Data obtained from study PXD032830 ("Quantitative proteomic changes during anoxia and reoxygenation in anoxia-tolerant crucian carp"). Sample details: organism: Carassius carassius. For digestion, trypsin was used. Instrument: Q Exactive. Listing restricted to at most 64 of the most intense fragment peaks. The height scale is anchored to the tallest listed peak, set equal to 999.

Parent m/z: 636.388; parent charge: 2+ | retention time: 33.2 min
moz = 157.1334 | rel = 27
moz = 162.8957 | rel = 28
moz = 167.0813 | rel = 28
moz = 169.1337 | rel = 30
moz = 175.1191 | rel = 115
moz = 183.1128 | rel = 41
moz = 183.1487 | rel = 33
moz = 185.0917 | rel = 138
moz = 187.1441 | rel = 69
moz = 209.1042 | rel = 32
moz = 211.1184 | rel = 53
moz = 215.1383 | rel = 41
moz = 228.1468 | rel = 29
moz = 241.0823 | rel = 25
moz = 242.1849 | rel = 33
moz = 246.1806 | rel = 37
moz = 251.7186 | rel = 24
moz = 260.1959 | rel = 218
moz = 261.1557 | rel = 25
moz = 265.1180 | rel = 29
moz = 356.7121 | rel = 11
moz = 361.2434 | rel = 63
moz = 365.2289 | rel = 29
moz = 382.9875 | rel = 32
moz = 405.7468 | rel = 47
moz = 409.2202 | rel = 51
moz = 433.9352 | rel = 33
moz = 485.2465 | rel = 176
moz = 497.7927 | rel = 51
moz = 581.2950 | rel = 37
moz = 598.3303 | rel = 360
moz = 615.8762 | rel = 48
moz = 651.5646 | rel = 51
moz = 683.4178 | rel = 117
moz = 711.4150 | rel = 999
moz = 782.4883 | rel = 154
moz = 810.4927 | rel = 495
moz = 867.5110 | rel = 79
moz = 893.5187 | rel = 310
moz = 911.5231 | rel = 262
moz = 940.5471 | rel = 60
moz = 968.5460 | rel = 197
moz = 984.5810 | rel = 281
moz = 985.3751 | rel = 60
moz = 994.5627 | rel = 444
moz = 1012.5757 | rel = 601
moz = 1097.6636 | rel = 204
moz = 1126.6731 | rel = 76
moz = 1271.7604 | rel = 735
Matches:
1. ARQELIVTTIK (confidence 0.99)
Calculated mass: 1270.7609 Da | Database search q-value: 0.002 | Order taken from the database: A1-R2, Q3-E4, I10-K11
Assigned peaks:
moz = 157.1334 | rel = 27 | annotation = unknown
moz = 162.8957 | rel = 28 | annotation = unknown
moz = 167.0813 | rel = 28 | annotation = unknown
moz = 169.1337 | rel = 30 | annotation = unknown
moz = 175.1191 | rel = 115 | annotation = unknown
moz = 183.1128 | rel = 41 | annotation = unknown
moz = 183.1487 | rel = 33 | annotation = unknown
moz = 185.0917 | rel = 138 | annotation = unknown
moz = 187.1441 | rel = 69 | annotation = int. TI-CO
moz = 209.1042 | rel = 32 | annotation = unknown
moz = 211.1184 | rel = 53 | annotation = b2-NH3
moz = 215.1383 | rel = 41 | annotation = int. TI
moz = 228.1468 | rel = 29 | annotation = b2
moz = 241.0823 | rel = 25 | annotation = unknown
moz = 242.1849 | rel = 33 | annotation = y2-H2O
moz = 246.1806 | rel = 37 | annotation = unknown
moz = 251.7186 | rel = 24 | annotation = unknown
moz = 260.1959 | rel = 218 | annotation = y2
moz = 261.1557 | rel = 25 | annotation = unknown
moz = 265.1180 | rel = 29 | annotation = unknown
moz = 356.7121 | rel = 11 | annotation = unknown
moz = 361.2434 | rel = 63 | annotation = y3
moz = 365.2289 | rel = 29 | annotation = unknown
moz = 382.9875 | rel = 32 | annotation = unknown
moz = 405.7468 | rel = 47 | annotation = b7^2
moz = 409.2202 | rel = 51 | annotation = unknown
moz = 433.9352 | rel = 33 | annotation = unknown
moz = 485.2465 | rel = 176 | annotation = b4
moz = 497.7927 | rel = 51 | annotation = b9-H2O^2
moz = 581.2950 | rel = 37 | annotation = b5-NH3
moz = 598.3303 | rel = 360 | annotation = b5
moz = 615.8762 | rel = 48 | annotation = unknown
moz = 651.5646 | rel = 51 | annotation = unknown
moz = 683.4178 | rel = 117 | annotation = a6
moz = 711.4150 | rel = 999 | annotation = b6
moz = 782.4883 | rel = 154 | annotation = a7
moz = 810.4927 | rel = 495 | annotation = b7
moz = 867.5110 | rel = 79 | annotation = unknown
moz = 893.5187 | rel = 310 | annotation = b8-H2O
moz = 911.5231 | rel = 262 | annotation = b8
moz = 940.5471 | rel = 60 | annotation = unknown
moz = 968.5460 | rel = 197 | annotation = unknown
moz = 984.5810 | rel = 281 | annotation = a9
moz = 985.3751 | rel = 60 | annotation = unknown
moz = 994.5627 | rel = 444 | annotation = b9-H2O
moz = 1012.5757 | rel = 601 | annotation = b9
moz = 1097.6636 | rel = 204 | annotation = unknown
moz = 1126.6731 | rel = 76 | annotation = unknown
moz = 1271.7604 | rel = 735 | annotation = p